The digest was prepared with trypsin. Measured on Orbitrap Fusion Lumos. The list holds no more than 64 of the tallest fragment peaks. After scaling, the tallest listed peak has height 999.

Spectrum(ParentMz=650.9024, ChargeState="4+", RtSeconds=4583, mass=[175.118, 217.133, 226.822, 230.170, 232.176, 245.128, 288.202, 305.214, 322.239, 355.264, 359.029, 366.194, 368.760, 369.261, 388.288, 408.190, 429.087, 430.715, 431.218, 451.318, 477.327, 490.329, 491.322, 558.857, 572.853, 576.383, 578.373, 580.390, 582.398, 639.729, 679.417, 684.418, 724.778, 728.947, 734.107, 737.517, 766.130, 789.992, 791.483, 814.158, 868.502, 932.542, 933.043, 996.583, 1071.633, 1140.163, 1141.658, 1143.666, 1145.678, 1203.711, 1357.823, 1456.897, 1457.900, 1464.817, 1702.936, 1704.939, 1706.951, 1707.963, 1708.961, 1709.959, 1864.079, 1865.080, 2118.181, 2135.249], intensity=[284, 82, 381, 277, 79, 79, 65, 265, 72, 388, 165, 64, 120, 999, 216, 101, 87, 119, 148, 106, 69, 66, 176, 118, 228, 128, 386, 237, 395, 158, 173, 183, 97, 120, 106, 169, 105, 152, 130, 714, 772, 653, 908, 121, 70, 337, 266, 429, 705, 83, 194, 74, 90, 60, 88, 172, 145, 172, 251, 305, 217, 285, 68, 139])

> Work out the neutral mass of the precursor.
The calculation (m/z − 1.00728) × 4 returns 2599.580 Da.

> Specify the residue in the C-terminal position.
It is arginine (R).

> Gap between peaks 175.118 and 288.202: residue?
The spacing of 113.084 matches leucine or isoleucine (L/I), whose residue mass is 113.084.

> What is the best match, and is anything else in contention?
[TMTpro]-K[TMTpro]PFYVGK[TMTpro]PSPWIIR, probability 99%

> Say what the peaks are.
175.118 y1
288.202 y2
305.214 intact tag
369.261 b1^2+
408.190 PFY internal
491.322 b3^2+
572.853 b4^2+
578.373 b7^3+
639.729 b9^3+
679.417 y9^2+
684.418 y5
728.947 y10^2+
734.107 b11^3+
737.517 b1
868.502 y7
932.542 y13^2+
933.043 y13^2+ 13C
996.583 PFYVGK[TMTpro] internal
1357.823 y9
1456.897 y10
1457.900 y10 13C
1864.079 y13
1865.080 y13 13C

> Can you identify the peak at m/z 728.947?
mz=728.947; ion=y10^2+; description=the last 10 residues (VGKPSPWIIR), charge 2+

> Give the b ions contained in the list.
b1, b3, b4, b7, b9 and b11.

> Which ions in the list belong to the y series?
y1, y2, y5, y7, y9, y10 and y13.